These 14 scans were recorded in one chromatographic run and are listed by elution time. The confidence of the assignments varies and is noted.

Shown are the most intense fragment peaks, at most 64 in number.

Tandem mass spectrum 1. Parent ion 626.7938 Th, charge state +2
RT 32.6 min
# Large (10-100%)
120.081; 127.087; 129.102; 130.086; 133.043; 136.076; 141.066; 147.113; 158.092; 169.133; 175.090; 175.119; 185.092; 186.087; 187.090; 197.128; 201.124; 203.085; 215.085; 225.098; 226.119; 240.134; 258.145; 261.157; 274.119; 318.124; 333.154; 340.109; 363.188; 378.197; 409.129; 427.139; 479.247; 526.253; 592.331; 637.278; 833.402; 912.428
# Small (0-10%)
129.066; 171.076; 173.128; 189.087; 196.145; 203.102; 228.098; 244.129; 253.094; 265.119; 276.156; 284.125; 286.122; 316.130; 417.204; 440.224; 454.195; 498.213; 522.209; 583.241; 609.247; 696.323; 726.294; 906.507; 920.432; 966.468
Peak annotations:
147.113: y1 +K
261.157: y2 +N
637.278: y6
833.402: y8 +PV
417.204: y8++
920.432: y9 +S
186.087: b2 +NA
333.154: b3 +F
129.102: y1-H2O
130.086: y1-NH3
244.129: y2-NH3
316.130: b3-NH3
158.092: a2
120.081: imm(F)
Candidate: NAFSPVSSSN(deam)NK, 0.85; or NAFSPVSSSNN(deam)K, 0.10
The fragments leave the site open.
Molecular formula: C52H81N15O21; Monoisotopic mass: 1251.5731 Da; Matched intensity: 38%; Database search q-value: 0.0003; Protein's organism: Treponema denticola

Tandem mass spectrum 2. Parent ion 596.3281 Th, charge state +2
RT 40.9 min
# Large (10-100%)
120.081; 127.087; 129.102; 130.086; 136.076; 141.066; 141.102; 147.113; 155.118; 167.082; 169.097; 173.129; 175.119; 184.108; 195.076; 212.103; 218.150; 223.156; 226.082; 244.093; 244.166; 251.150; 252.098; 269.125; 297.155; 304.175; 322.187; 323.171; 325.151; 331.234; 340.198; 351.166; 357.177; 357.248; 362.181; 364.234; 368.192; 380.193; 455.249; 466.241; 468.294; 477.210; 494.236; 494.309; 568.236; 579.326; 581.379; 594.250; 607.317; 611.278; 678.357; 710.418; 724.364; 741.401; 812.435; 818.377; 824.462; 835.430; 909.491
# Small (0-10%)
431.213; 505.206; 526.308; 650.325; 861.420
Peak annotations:
147.113: y1 +K
218.150: y2 +A
331.234: y3 +L
468.294: y4 +H
581.379: y5 +L
710.418: y6 +E
824.462: y7 +N
212.103: b2 +(+26)-QG
269.125: b3 +G
368.192: b4 +V
611.278: b6 +NE
724.364: b7 +L
861.420: b8 +H
431.213: b8++
129.102: y1-H2O
130.086: y1-NH3
195.076: b2-NH3
252.098: b3-NH3
351.166: b4-NH3
594.250: b6-NH3
127.087: a1
184.108: a2
340.198: a4
322.187: int(HLA)
357.177: int(NEL)
362.181: int(ELH-H2O)
364.234: int(LHL)
380.193: int(ELH)
494.236: int(NELH)
Candidate: (+26)-QGGVNELHLAK, 0.85; or something unlisted, 0.15
Monoisotopic mass: 1190.6408 Da; Matched intensity: 52%; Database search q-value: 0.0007; Protein's organism: Treponema denticola

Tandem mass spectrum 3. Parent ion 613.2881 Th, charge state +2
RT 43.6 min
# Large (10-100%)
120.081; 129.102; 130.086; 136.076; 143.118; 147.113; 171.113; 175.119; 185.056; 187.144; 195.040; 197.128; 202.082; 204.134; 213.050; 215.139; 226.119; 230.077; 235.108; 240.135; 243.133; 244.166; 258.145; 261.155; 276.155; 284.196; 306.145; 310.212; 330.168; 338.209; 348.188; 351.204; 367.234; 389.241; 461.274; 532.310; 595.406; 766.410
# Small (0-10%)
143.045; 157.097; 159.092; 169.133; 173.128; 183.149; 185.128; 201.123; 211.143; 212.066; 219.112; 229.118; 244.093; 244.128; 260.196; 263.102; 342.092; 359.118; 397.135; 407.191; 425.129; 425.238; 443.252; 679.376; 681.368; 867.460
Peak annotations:
147.113: y1 +K
261.155: y2 +N
348.188: y3 +S
461.274: y4 +L
532.310: y5 +A
679.376: y6 +F
766.410: y7 +S
867.460: y8 +T
230.077: b2 +DN
359.118: b3 +E
129.102: y1-H2O
130.086: y1-NH3
244.128: y2-NH3
258.145: y5-NH3++
212.066: b2-H2O
213.050: b2-NH3
342.092: b3-NH3
202.082: a2
306.145: int(SFA)
407.191: int(TSFA)
120.081: imm(F)
Candidate: DNETSFALSNK, 0.99
Molecular formula: C51H80N14O21; Monoisotopic mass: 1224.5622 Da; Matched intensity: 47%; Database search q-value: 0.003; Protein's organism: Treponema denticola

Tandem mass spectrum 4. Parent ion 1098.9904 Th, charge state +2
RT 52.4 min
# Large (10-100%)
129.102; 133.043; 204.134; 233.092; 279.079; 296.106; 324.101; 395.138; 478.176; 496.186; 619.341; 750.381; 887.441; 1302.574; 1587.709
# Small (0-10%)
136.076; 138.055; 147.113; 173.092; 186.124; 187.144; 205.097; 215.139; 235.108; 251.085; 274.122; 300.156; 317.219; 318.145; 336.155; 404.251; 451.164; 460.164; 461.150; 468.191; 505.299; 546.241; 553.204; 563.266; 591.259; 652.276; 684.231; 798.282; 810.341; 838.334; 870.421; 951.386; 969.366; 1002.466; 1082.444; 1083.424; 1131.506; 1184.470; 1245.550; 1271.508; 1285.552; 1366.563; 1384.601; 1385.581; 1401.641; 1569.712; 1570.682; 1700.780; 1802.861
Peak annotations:
147.113: y1 +K
204.134: y2 +G
317.219: y3 +L
404.251: y4 +S
505.299: y5 +T
619.341: y6 +N
750.381: y7 +M
887.441: y8 +H
1002.466: y9 +D
1131.506: y10 +E
1245.550: y11 +N
1302.574: y12 +G
1401.641: y13 +V
1587.709: y15 +GE
1700.780: y16 +I
324.101: b2 +C(cam)Y
395.138: b3 +A
496.186: b4 +T
129.102: y1-H2O
186.124: y2-H2O
870.421: y8-NH3
1285.552: y12-NH3
1570.682: y15-NH3
478.176: b4-H2O
591.259: b5-H2O
133.043: a1
296.106: a2
468.191: a4
173.092: int(AT)
187.144: int(TI-CO)
215.139: int(TI)
235.108: int(YA)
300.156: int(IGE)
318.145: int(YAT-H2O)
336.155: int(YAT)
136.076: imm(Y)
Candidate: C(cam)YATIGEVGNEDHMNTSLGK as its M+1 isotope, 0.99
Molecular formula: C90H142N26O34S2; Monoisotopic mass: 2194.9623 Da; Matched intensity: 79%; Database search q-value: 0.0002; Protein's organism: Treponema denticola

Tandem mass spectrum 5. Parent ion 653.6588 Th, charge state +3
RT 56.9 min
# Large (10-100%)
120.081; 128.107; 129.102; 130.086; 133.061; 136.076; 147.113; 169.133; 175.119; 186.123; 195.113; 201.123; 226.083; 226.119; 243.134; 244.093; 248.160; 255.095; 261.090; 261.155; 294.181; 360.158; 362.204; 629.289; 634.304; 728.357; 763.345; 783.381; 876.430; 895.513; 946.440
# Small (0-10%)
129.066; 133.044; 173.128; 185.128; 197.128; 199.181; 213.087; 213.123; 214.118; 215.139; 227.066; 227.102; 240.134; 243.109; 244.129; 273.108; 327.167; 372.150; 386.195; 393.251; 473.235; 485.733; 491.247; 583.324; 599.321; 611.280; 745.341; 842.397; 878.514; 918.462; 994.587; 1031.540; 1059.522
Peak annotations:
147.113: y1 +K
261.155: y2 +N
362.204: y3 +T
491.247: y4 +E
634.304: y5 +E(me)
763.345: y6 +E
876.430: y7 +I
244.093: b2 +DQ
372.150: b3 +Q
629.289: b5 +KE
728.357: b6 +V
842.397: b7 +N
485.733: b8++ +Q
129.102: y1-H2O
130.086: y1-NH3
244.129: y2-NH3
473.235: y4-H2O
745.341: y6-H2O
226.083: b2-H2O
227.066: b2-NH3
611.280: b5-H2O
Candidate: DQQKEVNQLIEE(me)ETNK, 0.85; or something unlisted, 0.15
Molecular formula: C81H135N23O33; Monoisotopic mass: 1957.9593 Da; Matched intensity: 43%; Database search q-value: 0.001; Protein's organism: Treponema denticola

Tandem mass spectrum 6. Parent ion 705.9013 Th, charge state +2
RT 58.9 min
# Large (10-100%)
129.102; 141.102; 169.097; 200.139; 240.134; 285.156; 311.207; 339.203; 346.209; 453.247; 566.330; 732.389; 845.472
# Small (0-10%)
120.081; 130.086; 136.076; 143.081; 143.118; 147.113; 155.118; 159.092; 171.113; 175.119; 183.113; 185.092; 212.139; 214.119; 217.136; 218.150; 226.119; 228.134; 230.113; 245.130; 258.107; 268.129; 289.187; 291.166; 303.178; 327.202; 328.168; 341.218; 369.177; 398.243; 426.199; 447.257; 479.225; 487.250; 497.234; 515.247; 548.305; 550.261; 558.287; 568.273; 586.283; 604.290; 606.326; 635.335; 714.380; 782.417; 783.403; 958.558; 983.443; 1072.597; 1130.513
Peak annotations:
147.113: y1 +K
218.150: y2 +A
289.187: y3 +A
346.209: y4 +G
447.257: y5 +T
548.305: y6 +T
635.335: y7 +S
732.389: y8 +P
845.472: y9 +I
958.558: y10 +I
1072.597: y11 +N
169.097: b2 +(+26)-AA
240.134: b3 +A
339.203: b4 +V
453.247: b5 +N
566.330: b6 +I
129.102: y1-H2O
130.086: y1-NH3
200.139: y2-H2O
714.380: y8-H2O
141.102: a2
212.139: a3
311.207: a4
143.081: int(AA)
143.118: int(AV-CO)
171.113: int(AV)
185.092: int(PS)
214.119: int(VN)
228.134: int(NI)
230.113: int(TGA)
285.156: int(AVN)
327.202: int(VNI)
341.218: int(NII)
398.243: int(AVNI)
515.247: int(PSTTGA)
Candidate: (+26)-AAAVNIIPSTTGAAK, 0.90
Monoisotopic mass: 1409.7878 Da; Matched intensity: 80%; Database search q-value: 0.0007; Protein's organism: Treponema denticola

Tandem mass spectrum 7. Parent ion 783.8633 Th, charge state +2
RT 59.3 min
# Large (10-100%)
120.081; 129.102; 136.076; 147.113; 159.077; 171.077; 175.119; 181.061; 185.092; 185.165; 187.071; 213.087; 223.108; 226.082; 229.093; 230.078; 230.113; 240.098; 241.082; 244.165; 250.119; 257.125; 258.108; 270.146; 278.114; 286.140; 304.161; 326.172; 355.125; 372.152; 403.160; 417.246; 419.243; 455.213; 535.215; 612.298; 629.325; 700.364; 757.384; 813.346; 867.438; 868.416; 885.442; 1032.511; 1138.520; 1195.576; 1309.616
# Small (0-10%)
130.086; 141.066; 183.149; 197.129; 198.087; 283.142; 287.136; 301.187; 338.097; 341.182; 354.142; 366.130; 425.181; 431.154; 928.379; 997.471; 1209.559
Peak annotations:
175.119: y1 +R
304.161: y2 +E
417.246: y3 +I
629.325: y5 +PD
700.364: y6 +A
757.384: y7 +G
885.442: y8 +Q
1032.511: y9 +F
1195.576: y10 +Y
1309.616: y11 +N
258.108: b2 +NE(me)
372.152: b3 +N
535.215: b4 +Y
287.136: y2-NH3
612.298: y5-NH3
867.438: y8-H2O
868.416: y8-NH3
240.098: b2-H2O
241.082: b2-NH3
354.142: b3-H2O
355.125: b3-NH3
230.113: a2
185.092: int(PD-CO)
213.087: int(PD)
250.119: int(NY-CO)
257.125: int(QGA)
278.114: int(NY)
326.172: int(PDI)
425.181: int(NYF)
455.213: int(PDIE)
120.081: imm(F)
136.076: imm(Y)
Candidate: NE(me)NYFQGAPDIER, 0.90
Molecular formula: C68H99N19O24; Monoisotopic mass: 1565.7110 Da; Matched intensity: 72%; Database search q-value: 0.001; Protein's organism: Treponema denticola

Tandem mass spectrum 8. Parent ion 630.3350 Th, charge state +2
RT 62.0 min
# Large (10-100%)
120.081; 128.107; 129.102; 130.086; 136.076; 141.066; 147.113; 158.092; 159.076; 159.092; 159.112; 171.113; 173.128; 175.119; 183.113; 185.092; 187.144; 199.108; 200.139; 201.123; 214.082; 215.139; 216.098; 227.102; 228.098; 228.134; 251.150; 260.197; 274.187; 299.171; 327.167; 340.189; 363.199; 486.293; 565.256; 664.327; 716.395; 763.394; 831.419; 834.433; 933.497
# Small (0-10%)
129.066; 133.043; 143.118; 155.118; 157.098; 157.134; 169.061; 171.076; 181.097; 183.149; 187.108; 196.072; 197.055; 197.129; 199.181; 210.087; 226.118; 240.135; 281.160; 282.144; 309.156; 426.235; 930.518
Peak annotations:
175.119: y1 +R
363.199: y3 +ST
565.256: y5 +SD
664.327: y6 +V
763.394: y7 +V
834.433: y8 +A
933.497: y9 +V
214.082: b2 +(ac)-GN
327.167: b3 +L
426.235: b4 +V
158.092: y1-NH3
196.072: b2-H2O
197.055: b2-NH3
309.156: b3-H2O
299.171: a3
Candidate: (ac)-GNLVAVVSDSTR, 0.80; or something unlisted, 0.20

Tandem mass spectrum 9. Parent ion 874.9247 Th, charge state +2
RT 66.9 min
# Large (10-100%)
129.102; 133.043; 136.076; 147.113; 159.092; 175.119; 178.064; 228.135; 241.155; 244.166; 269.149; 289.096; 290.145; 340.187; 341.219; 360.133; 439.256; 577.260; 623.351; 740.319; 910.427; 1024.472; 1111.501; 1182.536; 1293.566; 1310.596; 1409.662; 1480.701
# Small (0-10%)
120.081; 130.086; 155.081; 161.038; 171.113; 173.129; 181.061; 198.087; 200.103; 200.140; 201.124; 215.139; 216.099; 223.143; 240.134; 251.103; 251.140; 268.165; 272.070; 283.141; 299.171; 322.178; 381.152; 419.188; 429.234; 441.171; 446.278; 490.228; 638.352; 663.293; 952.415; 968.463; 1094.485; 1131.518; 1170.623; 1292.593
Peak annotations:
175.119: y1 +R
290.145: y2 +D
419.188: y3 +E
490.228: y4 +A
577.260: y5 +S
740.319: y6 +Y
910.427: y8 +GI
1024.472: y9 +N
1111.501: y10 +S
1182.536: y11 +A
1310.596: y12 +Q
1409.662: y13 +V
1480.701: y14 +A
269.149: b2 +(+26)-EL
340.187: b3 +A
439.256: b4 +V
638.352: b6 +QA
1292.593: y12-H2O
1293.566: y12-NH3
251.140: b2-H2O
322.178: b3-H2O
241.155: a2
171.113: int(AV)
200.103: int(QA)
200.140: int(VQ-CO)
228.135: int(VQ)
251.103: int(YS)
299.171: int(AVQ)
136.076: imm(Y)
Candidate: (+26)-ELAVQASNGIYSAEDR, 0.85; or something unlisted, 0.15
Monoisotopic mass: 1747.8377 Da; Matched intensity: 65%; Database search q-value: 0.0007; Protein's organism: Treponema denticola

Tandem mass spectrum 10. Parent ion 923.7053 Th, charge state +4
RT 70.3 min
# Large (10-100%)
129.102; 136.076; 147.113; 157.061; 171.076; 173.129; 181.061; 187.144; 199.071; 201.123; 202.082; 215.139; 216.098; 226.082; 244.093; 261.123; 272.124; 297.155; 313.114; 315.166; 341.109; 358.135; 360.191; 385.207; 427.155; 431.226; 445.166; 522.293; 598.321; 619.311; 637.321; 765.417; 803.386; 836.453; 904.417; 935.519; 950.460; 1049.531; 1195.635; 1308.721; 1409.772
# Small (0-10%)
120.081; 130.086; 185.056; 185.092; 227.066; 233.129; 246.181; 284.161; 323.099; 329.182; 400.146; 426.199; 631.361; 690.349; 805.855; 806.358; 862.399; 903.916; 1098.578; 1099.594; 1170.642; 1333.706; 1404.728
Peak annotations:
147.113: y1 +K
246.181: y2 +V
522.293: y4 +EF
637.321: y5 +D
765.417: y6 +K
836.453: y7 +A
935.519: y8 +V
1098.578: y9 +Y
1195.635: y10 +P
598.321: y10++
1308.721: y11 +I
1409.772: y12 +T
244.093: b2 +NE
358.135: b3 +N
445.166: b4 +S
129.102: y1-H2O
130.086: y1-NH3
619.311: y5-H2O
226.082: b2-H2O
227.066: b2-NH3
341.109: b3-NH3
427.155: b4-H2O
216.098: a2
173.129: int(SI-CO)
187.144: int(IT-CO)
201.123: int(SI)
202.082: int(NS)
215.139: int(IT)
233.129: int(PY-CO)
261.123: int(PY)
297.155: int(NSI-H2O)
315.166: int(NSI)
360.191: int(PYV)
431.226: int(PYVA)
120.081: imm(F)
136.076: imm(Y)
Candidate: NENSITTSIEYNKNYSN(deam)GHITIPYVAKDEFVK as its M+2 isotope, 0.60; or NENSITTSIEYNKN(deam)YSNGHITIPYVAKDEFVK as its M+2 isotope, 0.15; or NENSITTSIEYN(deam)KNYSNGHITIPYVAKDEFVK as its M+2 isotope, 0.15
Protein's organism: Treponema denticola

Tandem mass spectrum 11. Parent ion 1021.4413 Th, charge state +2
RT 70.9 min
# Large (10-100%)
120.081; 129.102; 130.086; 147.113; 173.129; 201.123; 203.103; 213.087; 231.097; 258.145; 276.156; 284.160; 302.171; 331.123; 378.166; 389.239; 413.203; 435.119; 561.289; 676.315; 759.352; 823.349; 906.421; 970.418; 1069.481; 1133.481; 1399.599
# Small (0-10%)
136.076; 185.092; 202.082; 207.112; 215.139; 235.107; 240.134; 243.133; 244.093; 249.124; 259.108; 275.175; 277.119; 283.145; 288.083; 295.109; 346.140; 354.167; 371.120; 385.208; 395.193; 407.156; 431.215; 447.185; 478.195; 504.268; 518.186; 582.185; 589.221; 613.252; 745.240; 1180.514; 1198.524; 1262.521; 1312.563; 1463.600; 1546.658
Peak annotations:
147.113: y1 +K
276.156: y2 +E
389.239: y3 +I
504.268: y4 +D
561.289: y5 +G
676.315: y6 +D
823.349: y7 +M(ox)
970.418: y8 +F
1133.481: y9 +Y
1262.521: y10 +E
1463.600: y12 +SN
201.123: b2 +SI
302.171: b3 +T
431.215: b4 +E
129.102: y1-H2O
130.086: y1-NH3
258.145: y2-H2O
759.352: y7-CH4SO
906.421: y8-CH4SO
1069.481: y9-CH4SO
1198.524: y10-CH4SO
1312.563: y11-CH4SO
1399.599: y12-CH4SO
284.160: b3-H2O
413.203: b4-H2O
173.129: a2
202.082: int(SN)
203.103: int(TE-CO)
207.112: int(FS-CO)
213.087: int(TE-H2O)
215.139: int(IT)
231.097: int(TE)
235.107: int(FS)
243.133: int(IE)
244.093: int(NE)
249.124: int(EF-CO)
259.108: int(EF-H2O)
277.119: int(EF)
288.083: int(DGD)
295.109: int(FM(ox))
331.123: int(SNE)
378.166: int(TEF)
407.156: int(NEY)
435.119: int(M(ox)DGD)
478.195: int(EFSN)
120.081: imm(F)
136.076: imm(Y)
Candidate: SITEFSNEYFM(ox)DGDIEK as its M+1 isotope, 0.99
Molecular formula: C89H129N19O34S; Monoisotopic mass: 2039.8670 Da; Matched intensity: 89%; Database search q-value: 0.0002; Protein's organism: Treponema denticola

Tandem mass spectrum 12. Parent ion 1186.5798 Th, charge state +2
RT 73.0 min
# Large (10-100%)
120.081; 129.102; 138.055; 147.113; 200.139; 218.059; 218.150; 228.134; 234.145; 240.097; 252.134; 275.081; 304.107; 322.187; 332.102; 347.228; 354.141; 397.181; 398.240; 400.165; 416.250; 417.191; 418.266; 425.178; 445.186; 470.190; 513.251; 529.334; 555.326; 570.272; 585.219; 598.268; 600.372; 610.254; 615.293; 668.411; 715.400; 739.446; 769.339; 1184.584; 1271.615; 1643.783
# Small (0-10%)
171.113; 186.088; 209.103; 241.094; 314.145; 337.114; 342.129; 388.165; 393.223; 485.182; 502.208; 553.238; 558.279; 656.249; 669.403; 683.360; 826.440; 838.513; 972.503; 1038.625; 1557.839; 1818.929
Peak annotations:
147.113: y1 +K
218.150: y2 +A
416.250: y4 +PT
529.334: y5 +L
600.372: y6 +A
715.400: y7 +D
972.503: y9 +EQ
1184.584: y11 +PD
1271.615: y12 +S
1643.783: y16
218.059: b2 +GC(cam)
332.102: b3 +N
445.186: b4 +I
615.293: b6 +IG
129.102: y1-H2O
200.139: y2-H2O
398.240: y4-H2O
598.268: b6-NH3
304.107: a3
417.191: a4
171.113: int(IG)
228.134: int(NI)
275.081: int(C(cam)N)
342.129: int(PDE)
388.165: int(C(cam)NI)
470.190: int(PDEQ)
585.219: int(PDEQD)
656.249: int(PDEQDA)
Candidate: GC(cam)NIIGITGDVSPDEQDALPTAK as its M+1 isotope, 0.99
Molecular formula: C99H163N27O38S; Monoisotopic mass: 2370.1373 Da; Matched intensity: 57%; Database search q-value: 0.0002; Protein's organism: Treponema denticola

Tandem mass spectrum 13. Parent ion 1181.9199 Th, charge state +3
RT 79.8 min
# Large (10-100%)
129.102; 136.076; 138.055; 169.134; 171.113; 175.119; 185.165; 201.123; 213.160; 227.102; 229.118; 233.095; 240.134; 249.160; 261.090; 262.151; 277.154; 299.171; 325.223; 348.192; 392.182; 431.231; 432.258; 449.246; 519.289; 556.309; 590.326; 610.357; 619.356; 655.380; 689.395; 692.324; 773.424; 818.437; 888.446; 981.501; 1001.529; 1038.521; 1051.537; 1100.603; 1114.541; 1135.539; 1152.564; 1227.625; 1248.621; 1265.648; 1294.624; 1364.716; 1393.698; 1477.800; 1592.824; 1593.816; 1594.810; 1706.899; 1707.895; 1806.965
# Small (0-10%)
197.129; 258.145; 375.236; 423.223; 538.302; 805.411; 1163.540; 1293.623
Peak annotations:
175.119: y1 +R
375.236: y3 +SI
432.258: y4 +G
519.289: y5 +S
590.326: y6 +A
689.395: y7 +V
818.437: y8 +E
981.501: y9 +Y
1038.521: y10 +G
1152.564: y11 +N
1265.648: y12 +L
1364.716: y13 +V
1477.800: y14 +L
1592.824: y15 +D
277.154: b2 +YI
348.192: b3 +A
1135.539: y11-NH3
1248.621: y12-NH3
431.231: b4-H2O
249.160: a2
169.134: int(PV-CO)
171.113: int(VA)
185.165: int(LV-CO)
197.129: int(PV)
201.123: int(SI)
213.160: int(LV)
227.102: int(PE)
229.118: int(DL)
233.095: int(TM)
240.134: int(VAS-H2O)
258.145: int(VAS)
261.090: int(ME)
325.223: int(PVK)
392.182: int(DLY)
423.223: int(PEPV)
610.357: int(PVKGDL)
136.076: imm(Y)
1593.816: y15 isotope
1594.810: y15 2nd isotope
Candidate: YIATMEENPEPVKGDLYDLVLNGYEVASGSIR as its M+1 isotope, 0.98
Molecular formula: C157H244N38O53S; Monoisotopic mass: 3541.7287 Da; Matched intensity: 73%; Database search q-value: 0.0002; Protein's organism: Treponema denticola

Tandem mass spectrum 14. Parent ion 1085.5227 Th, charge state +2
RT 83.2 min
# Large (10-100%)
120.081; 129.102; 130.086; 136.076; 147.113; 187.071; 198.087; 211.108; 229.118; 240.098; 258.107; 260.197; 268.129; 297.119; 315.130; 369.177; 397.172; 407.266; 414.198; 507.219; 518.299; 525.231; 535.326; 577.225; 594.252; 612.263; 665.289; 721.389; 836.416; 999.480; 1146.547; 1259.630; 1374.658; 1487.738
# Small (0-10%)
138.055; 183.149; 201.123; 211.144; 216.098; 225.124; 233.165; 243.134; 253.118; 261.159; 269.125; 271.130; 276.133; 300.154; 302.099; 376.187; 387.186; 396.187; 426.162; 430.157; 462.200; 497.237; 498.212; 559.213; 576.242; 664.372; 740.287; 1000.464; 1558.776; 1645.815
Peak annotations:
147.113: y1 +K
260.197: y2 +L
407.266: y3 +F
535.326: y4 +Q
664.372: y5 +E
721.389: y6 +G
836.416: y7 +D
999.480: y8 +Y
1146.547: y9 +F
1259.630: y10 +I
1374.658: y11 +D
1487.738: y12 +I
1558.776: y13 +A
1645.815: y14 +S
211.108: b2 +LN(-nh3)
268.129: b3 +G
397.172: b4 +E
525.231: b5 +Q
612.263: b6 +S
129.102: y1-H2O
130.086: y1-NH3
518.299: y4-NH3
507.219: b5-H2O
594.252: b6-H2O
665.289: b7-H2O
369.177: a4
497.237: a5
187.071: int(GE)
198.087: int(QS-H2O)
201.123: int(ID-CO)
216.098: int(QS)
229.118: int(ID)
233.165: int(IF-CO)
240.098: int(EQ-H2O)
258.107: int(EQ)
261.159: int(IF)
276.133: int(QF)
297.119: int(GEQ-H2O)
300.154: int(AID)
302.099: int(DGE)
315.130: int(GEQ)
376.187: int(DIF)
387.186: int(SAID)
430.157: int(DGEQ)
462.200: int(GEQF)
120.081: imm(F)
136.076: imm(Y)
Candidate: LN(-nh3)GEQSAIDIFYDGEQFLK, 0.70; or something unlisted, 0.30

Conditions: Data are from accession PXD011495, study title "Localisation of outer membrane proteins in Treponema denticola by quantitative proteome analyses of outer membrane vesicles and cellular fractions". Sample species: Treponema denticola ATCC 35405. Sample conditions: strain: ATCC 35405. Digestion was done with trypsin. Analysis was carried out on Q Exactive.